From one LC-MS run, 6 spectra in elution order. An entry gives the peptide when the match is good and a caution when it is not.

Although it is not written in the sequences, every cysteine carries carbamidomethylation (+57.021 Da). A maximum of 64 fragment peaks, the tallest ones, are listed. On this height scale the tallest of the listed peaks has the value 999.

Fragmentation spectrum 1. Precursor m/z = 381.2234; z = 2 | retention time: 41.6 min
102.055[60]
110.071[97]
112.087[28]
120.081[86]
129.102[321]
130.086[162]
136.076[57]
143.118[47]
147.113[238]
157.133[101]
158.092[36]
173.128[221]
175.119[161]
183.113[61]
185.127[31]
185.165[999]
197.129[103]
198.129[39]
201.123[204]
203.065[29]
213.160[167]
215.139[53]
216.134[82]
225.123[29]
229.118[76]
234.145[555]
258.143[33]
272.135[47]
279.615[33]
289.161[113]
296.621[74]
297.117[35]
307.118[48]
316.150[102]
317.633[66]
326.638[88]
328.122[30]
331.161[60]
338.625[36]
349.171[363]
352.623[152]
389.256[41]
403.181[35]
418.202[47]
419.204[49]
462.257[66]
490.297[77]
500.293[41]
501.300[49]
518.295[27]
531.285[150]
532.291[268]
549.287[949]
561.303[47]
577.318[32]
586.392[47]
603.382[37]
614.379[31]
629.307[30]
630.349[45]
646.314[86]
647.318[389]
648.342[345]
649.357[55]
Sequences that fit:
#1 LVSIDSK, probability 90%
Precursor error: -1.1 ppm | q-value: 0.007
Peak identities:
129.10	y1-H2O+
130.09	y1-NH3+
147.11	y1+
173.13	internal SI-CO
183.11	internal SI-H2O
185.17	a2+
201.12	internal SI
203.07	internal DS
213.16	b2+
216.13	y2-H2O+
229.12	internal ID
234.15	y2+
316.15	internal SID
331.16	y3-H2O+
349.17	y3+
403.18	internal SIDS
462.26	y4+
549.29	y5+
630.35	y6-H2O+

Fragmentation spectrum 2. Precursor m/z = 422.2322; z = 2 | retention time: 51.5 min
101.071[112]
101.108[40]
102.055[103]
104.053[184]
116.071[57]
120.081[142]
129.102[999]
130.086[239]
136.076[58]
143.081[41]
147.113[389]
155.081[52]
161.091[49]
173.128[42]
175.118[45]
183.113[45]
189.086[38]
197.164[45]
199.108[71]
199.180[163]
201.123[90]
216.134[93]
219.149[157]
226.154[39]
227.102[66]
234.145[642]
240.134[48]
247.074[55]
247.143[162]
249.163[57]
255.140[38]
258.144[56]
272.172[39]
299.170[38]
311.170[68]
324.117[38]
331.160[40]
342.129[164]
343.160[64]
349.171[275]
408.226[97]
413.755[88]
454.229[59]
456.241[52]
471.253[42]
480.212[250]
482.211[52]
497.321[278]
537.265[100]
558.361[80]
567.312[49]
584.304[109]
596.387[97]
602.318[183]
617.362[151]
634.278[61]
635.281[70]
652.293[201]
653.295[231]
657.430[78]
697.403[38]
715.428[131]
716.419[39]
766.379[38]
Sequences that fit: unidentified

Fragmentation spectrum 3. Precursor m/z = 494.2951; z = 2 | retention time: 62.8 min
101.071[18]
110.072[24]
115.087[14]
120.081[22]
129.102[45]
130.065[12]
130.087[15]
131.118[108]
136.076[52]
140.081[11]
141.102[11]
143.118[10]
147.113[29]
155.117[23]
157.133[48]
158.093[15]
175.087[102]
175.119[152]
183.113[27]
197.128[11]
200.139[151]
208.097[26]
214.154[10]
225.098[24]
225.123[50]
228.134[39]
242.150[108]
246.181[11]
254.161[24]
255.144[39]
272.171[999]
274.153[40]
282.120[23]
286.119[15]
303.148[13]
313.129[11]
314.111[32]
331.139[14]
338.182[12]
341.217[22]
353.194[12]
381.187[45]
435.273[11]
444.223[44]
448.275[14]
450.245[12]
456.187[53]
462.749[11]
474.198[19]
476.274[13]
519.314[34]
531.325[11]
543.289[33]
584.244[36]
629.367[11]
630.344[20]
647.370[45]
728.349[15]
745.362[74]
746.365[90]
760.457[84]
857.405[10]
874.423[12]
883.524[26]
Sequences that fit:
#1 NLLQATTVK, probability 90%
Precursor error: -0.4 ppm | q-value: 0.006
Peak identities:
101.07	imm Q
129.10	y1-H2O+
130.09	y1-NH3+
147.11	y1+
200.14	a2+
228.13	b2+
246.18	y2+
341.22	b3+
448.28	y4+
519.31	y5+
629.37	y6-H2O+
630.34	y6-NH3+
647.37	y6+
760.46	y7+

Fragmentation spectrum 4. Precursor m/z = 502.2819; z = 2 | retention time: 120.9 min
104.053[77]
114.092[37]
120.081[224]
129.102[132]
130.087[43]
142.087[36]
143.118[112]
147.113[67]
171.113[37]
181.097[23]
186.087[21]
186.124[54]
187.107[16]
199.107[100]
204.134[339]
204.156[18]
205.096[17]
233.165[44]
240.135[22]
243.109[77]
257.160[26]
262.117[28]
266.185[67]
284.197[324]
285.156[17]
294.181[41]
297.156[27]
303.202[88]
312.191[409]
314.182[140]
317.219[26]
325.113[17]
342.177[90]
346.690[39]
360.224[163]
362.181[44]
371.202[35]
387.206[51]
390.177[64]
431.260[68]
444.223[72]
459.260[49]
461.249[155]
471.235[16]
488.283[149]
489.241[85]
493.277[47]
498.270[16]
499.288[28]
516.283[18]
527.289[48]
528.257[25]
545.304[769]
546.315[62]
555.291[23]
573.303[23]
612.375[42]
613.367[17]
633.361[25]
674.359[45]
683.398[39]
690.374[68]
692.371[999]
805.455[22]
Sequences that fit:
#1 VVM[+15.9949]LGAGGVGK, probability 60%
Peak identities:
104.05	imm M
129.10	y1-H2O+
130.09	y1-NH3+
147.11	y1+
186.09	internal GAG
186.12	y2-H2O+
187.11	y2-NH3+
204.13	y2+
243.11	internal GAGG
285.16	internal AGGV
303.20	y3+
360.22	y4+
459.26	b4+
488.28	y6+
493.28	precursor-H2O++
498.27	b5-H2O+
516.28	b5+
545.30	y7+

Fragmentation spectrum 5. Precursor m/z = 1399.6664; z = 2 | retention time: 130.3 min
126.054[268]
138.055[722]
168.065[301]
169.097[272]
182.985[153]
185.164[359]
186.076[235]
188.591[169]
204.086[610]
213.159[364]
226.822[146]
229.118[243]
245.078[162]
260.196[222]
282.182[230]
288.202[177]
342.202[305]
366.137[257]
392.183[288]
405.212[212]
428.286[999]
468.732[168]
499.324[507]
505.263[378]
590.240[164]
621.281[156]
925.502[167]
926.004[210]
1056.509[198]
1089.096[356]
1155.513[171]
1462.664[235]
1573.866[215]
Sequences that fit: unassigned

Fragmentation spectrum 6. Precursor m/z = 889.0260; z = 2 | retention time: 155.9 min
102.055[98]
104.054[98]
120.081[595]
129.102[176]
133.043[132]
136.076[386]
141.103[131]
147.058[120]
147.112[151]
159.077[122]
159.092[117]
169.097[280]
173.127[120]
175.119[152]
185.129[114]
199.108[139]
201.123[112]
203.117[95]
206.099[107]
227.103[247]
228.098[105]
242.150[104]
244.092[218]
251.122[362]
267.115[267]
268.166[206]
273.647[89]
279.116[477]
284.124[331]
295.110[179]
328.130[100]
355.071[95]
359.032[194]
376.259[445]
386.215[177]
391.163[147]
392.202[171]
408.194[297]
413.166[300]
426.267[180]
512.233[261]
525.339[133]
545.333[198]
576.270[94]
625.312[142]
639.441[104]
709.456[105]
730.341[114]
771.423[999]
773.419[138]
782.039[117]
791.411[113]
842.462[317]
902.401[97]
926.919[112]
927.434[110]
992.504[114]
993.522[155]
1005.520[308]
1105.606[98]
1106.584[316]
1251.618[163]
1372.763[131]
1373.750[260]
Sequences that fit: no confident match

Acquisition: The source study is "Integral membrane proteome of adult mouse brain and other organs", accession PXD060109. The sample was taken from Mus musculus. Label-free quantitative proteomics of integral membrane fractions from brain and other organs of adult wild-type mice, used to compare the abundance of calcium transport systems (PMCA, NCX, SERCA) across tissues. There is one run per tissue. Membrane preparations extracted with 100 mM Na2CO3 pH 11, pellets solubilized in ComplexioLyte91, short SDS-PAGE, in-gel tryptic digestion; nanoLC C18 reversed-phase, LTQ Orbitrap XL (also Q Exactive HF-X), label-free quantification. Sample conditions: genotype: wild type; material: skeletal muscle; extract: integral membrane fraction (carbonate-extracted); time: adult. Peptides were produced with trypsin as the protease.